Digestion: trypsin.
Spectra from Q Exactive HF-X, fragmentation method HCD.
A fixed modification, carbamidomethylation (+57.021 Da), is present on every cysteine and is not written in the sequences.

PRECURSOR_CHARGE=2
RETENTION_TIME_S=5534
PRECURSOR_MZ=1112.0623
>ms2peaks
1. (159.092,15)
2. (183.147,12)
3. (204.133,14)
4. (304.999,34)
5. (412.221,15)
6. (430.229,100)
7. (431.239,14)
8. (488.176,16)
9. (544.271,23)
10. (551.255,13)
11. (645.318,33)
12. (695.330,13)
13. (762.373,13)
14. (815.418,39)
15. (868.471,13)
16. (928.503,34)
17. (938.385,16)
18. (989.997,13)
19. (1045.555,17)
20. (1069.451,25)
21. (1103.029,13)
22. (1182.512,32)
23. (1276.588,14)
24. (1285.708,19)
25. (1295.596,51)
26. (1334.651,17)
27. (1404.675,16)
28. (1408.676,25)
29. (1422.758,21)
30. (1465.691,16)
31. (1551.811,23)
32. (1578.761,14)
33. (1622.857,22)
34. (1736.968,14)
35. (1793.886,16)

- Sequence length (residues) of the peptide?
  A total of 20 residues.

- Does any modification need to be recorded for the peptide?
  No, nothing to report.

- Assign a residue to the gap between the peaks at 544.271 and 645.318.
  The observed gap, 101.047, agrees with the residue mass of threonine (T), 101.048.

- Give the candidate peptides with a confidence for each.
  * DEGWLAEHMLILGITNPEGK | near certain, 99%

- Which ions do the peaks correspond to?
  204.13 [y2 +GK], 430.23 [y4 +PE], 544.27 [y5 +N], 645.32 [y6 +T], 815.42 [y8 +GI], 928.50 [y9 +L], 1285.71 [y12 +MLI], 1422.76 [y13 +H], 1551.81 [y14 +E], 1622.86 [y15 +A], 868.47 [y16(2+) +L], 488.18 [b4], 938.39 [b8], 1069.45 [b9 +M], 1182.51 [b10 +L], 1295.60 [b11 +I], 1408.68 [b12 +L], 1465.69 [b13 +G], 1578.76 [b14 +I], 1793.89 [b16 +TN], 412.22 [y4-H2O], 1045.56 [y19-H2O(2+)], 1103.03 [p-H2O(2+)], 159.09 [Imm-W]